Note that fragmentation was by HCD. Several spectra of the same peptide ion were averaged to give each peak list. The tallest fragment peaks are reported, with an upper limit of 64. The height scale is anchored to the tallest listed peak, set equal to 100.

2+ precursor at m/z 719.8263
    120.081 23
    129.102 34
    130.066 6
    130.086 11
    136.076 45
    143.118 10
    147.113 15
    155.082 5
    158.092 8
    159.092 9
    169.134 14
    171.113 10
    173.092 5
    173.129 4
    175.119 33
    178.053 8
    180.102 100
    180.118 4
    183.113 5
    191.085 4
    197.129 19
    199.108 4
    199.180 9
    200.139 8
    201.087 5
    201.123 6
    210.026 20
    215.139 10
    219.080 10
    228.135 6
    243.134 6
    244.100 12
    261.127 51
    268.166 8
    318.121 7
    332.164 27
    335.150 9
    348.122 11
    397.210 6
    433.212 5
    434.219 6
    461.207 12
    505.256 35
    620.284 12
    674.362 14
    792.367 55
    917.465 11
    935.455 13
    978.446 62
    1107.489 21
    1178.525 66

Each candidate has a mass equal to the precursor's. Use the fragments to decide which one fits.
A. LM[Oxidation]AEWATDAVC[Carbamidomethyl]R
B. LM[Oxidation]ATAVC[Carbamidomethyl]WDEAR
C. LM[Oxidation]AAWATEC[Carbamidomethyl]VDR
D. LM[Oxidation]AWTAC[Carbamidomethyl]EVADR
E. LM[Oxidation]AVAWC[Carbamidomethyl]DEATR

Option A. The matched b and y ions number 12 for A, 6 for B, 5 for C, 6 for D and 5 for E.

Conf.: 0.99
Matched peaks: 175.119 = y(1) +R, 335.150 = y(2) +C[Carbamidomethyl], 434.219 = y(3) +V, 505.256 = y(4) +A, 620.284 = y(5) +D, 792.367 = y(7) +AT, 978.446 = y(8) +W, 1107.489 = y(9) +E, 1178.525 = y(10) +A, 261.127 = b(2) +LM[Oxidation], 332.164 = b(3) +A, 461.207 = b(4) +E, 158.092 = y(1)-NH3, 318.121 = y(2)-NH3, 197.129 = b(2)-CH4SO, 268.166 = b(3)-CH4SO, 397.210 = b(4)-CH4SO, 433.212 = a(4), 143.118 = internal-AV-CO, 155.082 = internal-AT-H2O, 171.113 = internal-AV, 173.092 = internal-AT, 191.085 = internal-M[Oxidation]A-CO, 201.087 = internal-AE, 219.080 = internal-M[Oxidation]A, 348.122 = internal-M[Oxidation]AE, 159.092 = immonium W